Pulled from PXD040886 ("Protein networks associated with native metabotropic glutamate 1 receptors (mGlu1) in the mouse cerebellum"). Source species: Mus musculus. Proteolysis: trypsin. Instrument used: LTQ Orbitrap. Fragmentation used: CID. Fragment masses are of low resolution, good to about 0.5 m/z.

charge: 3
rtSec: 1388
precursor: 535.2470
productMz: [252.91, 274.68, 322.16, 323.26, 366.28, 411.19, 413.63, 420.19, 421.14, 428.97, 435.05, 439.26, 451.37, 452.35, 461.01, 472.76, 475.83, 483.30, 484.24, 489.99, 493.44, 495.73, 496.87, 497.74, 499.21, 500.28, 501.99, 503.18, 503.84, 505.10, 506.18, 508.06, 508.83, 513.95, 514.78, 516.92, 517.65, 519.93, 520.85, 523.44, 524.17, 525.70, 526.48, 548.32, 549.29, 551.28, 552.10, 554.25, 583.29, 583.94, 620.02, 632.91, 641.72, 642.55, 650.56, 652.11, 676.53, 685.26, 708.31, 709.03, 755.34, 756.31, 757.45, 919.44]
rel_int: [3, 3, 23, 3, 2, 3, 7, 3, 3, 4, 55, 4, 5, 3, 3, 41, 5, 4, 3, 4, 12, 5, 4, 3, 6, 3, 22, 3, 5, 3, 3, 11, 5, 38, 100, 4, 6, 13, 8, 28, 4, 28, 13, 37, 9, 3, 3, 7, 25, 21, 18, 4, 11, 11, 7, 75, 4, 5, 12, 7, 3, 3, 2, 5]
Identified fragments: 322.16 -> y2 +FR; 548.32 -> y4 +PE; 685.26 -> y5 +H; 525.70 -> y8^2 +FM(+15.99)A; 583.29 -> y9^2 +N(+0.98); 652.11 -> y10^2 +H; 435.05 -> y10^3; 708.31 -> y11^2 +I; 472.76 -> y11^3; 501.99 -> y12^3 +S; 439.26 -> b4; 554.25 -> b5 +N(+0.98); 919.44 -> b8 +FM(+15.99)A; 641.72 -> b11^2 +HPE; 519.93 -> b9-H2O^2; 549.29 -> y4 iso1
Best candidate: TSIHN(+0.98)FM(+15.99)AHPEFR [high, 99%]
Precursor error: -3.6 ppm
Intensity explained: 48%
Backbone bonds with an ion: 8 of 12
Protein match: Plasma membrane calcium-transporting ATPase 2 (Atp2b2, Q9R0K7)
Residues: 1117-1129